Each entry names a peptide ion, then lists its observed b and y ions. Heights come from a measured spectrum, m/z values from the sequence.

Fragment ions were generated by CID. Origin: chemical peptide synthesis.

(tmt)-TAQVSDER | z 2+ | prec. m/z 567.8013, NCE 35
175.119 8 y1+
303.148 2 y5++
304.162 68 y2+
331.218 3 b1+
402.255 3 b2+
419.188 1 y3+
506.221 2 y4+
530.314 5 b3+
605.289 2 y5+
629.382 5 b4+
716.414 3 b5+
733.348 9 y6+
804.385 3 y7+
831.441 100 b6+
960.484 10 b7+

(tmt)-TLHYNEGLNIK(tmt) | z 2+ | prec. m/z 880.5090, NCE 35
331.218 32 b1+
376.276 76 y1+
387.258 1 y5++
444.302 49 b2+
489.360 26 y2+
494.258 3 b6++
522.769 21 b7++
579.311 10 b8++
581.361 62 b3+
590.332 6 y8++
603.403 55 y3+
636.333 19 b9++
658.862 13 y9++
692.875 11 b10++
715.404 28 y10++
716.487 30 y4+
744.424 54 b4+
773.508 97 y5+
858.467 87 b5+
902.551 27 y6+
987.510 57 b6+
1016.594 79 y7+
1044.531 15 b7+
1157.615 32 b8+
1179.657 100 y8+
1271.658 24 b9+
1316.716 78 y9+
1384.742 40 b10+
1429.800 26 y10+

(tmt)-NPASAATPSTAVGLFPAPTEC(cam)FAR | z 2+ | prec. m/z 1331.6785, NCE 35
441.266 5 b2+
512.303 9 b3+
553.255 12 y4+
599.335 19 b4+
670.372 28 b5+
682.298 5 y5+
741.409 44 b6+
842.457 79 b7+
880.398 26 y7+
951.435 5 y8+
961.477 5 y18++
996.996 2 y19++
1026.542 5 b9+
1048.488 95 y9+
1127.589 7 b10+
1160.076 12 y23++
1195.556 67 y10+
1198.627 16 b11+
1297.695 26 b12+
1308.641 9 y11+
1354.716 7 b13+
1365.662 42 y12+
1464.730 16 y13+
1467.800 19 b14+
1535.767 19 y14+
1614.869 40 b15+
1636.815 7 y15+
1723.847 5 y16+
1782.959 9 b17+
1820.900 100 y17+
1921.948 26 y18+
1992.985 19 y19+

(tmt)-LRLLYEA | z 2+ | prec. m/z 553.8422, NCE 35
343.254 3 b1+
363.265 5 b4++
382.161 2 y3+
444.797 16 b5++
495.245 17 y4+
499.355 3 b2+
509.318 100 b6++
612.439 1 b3+
725.523 6 b4+
764.430 2 y6+
888.587 5 b5+
1017.629 1 b6+

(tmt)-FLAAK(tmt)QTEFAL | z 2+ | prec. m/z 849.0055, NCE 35
377.239 8 b1+
490.323 10 b2+
495.331 7 b5++
533.311 1 y7++
559.360 13 b6++
561.360 10 b3+
568.829 1 y8++
580.298 1 y5+
604.348 1 y9++
609.884 17 b7++
632.397 9 b4+
660.890 15 y10++
674.405 87 b8++
708.356 2 y6+
747.940 67 b9++
783.458 100 b10++
989.655 6 b5+
1065.614 7 y7+
1117.713 3 b6+
1136.651 8 y8+
1207.688 10 y9+
1218.761 1 b7+
1320.772 7 y10+
1347.804 1 b8+

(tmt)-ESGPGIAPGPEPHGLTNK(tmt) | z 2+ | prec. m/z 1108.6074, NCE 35
359.213 4 b1+
376.276 5 y1+
446.245 4 b2+
490.319 3 y2+
503.266 8 b3+
591.366 6 y3+
600.319 2 b4+
639.854 3 y10++
657.341 21 b5+
688.380 12 y11++
704.450 2 y4+
723.899 5 y12++
728.375 2 b13++
756.886 2 b14++
761.472 19 y5+
770.425 56 b6+
813.428 5 b15++
841.462 90 b7+
857.478 6 y15++
863.952 1 b16++
885.989 4 y16++
898.531 2 y6+
920.973 5 b17++
929.505 10 y17++
938.514 3 b8+
995.584 52 y7+
1221.679 39 y9+
1278.700 17 y10+
1375.753 100 y11+
1446.790 33 y12+
1455.743 8 b13+
1512.764 1 b14+
1559.874 2 y13+
1616.896 1 y14+
1625.849 3 b15+
1713.948 5 y15+
1770.970 3 y16+
1840.939 5 b17+
1858.002 4 y17+

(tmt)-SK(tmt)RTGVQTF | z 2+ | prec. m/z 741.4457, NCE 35
267.134 3 y2+
317.202 3 b1+
395.193 13 y3+
466.308 10 b4++
494.261 3 y4+
494.819 13 b5++
544.353 23 b6++
583.348 12 y8++
608.382 100 b7++
652.330 18 y6+
658.906 65 b8++
674.460 22 b2+
808.431 12 y7+
830.561 7 b3+
931.609 2 b4+
988.630 3 b5+
1087.699 8 b6+
1165.689 7 y8+
1215.757 3 b7+

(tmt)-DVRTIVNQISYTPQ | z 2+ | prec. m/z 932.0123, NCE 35
345.197 13 b1+
514.309 1 b7++
578.338 8 b8++
600.367 1 b3+
634.880 12 b9++
678.396 15 b10++
759.917 17 y13++
810.451 100 b12++
814.498 4 b5+
836.415 1 y7+
858.978 5 b13++
913.567 8 b6+
1027.610 4 b7+
1155.668 4 b8+
1268.752 14 b9+
1355.784 5 b10+
1419.759 1 y12+
1518.848 21 b11+
1619.895 26 b12+

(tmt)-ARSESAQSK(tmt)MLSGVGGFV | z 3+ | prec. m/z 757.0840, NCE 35
265.155 4 y2+
301.207 1 b1+
337.195 4 b4++
380.711 1 b5++
416.230 3 b6++
457.308 1 b2+
480.259 5 b7++
523.775 1 b8++
535.287 3 y6+
544.340 1 b3+
612.355 3 y10++
622.320 33 y7+
655.871 9 y11++
673.383 4 b4+
702.404 20 b9++
719.900 4 y12++
735.404 8 y8+
767.924 26 b10++
824.466 41 b11++
831.452 4 b6+
866.444 1 y9+
867.982 21 b12++
896.493 64 b13++
906.972 1 y16++
946.027 43 b14++
959.511 5 b7+
974.538 30 b15++
985.022 7 y17++
1003.049 100 b16++
1046.543 3 b8+
1076.583 17 b17++
1310.734 1 y11+
1596.862 1 y14+

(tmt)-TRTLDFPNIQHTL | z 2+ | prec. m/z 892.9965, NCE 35
331.218 1 b1+
370.208 6 y3+
487.319 1 b2+
498.267 3 y4+
588.367 3 b3+
611.351 2 y5+
644.367 4 b9++
701.451 3 b4+
708.396 27 b10++
725.394 4 y6+
727.891 2 y12++
776.925 50 b11++
816.478 100 b5+
822.447 13 y7+
827.449 29 b12++
963.546 20 b6+
969.515 55 y8+
1060.599 2 b7+
1084.542 2 y9+
1174.642 5 b8+
1287.726 17 b9+
1415.784 29 b10+
1454.775 1 y12+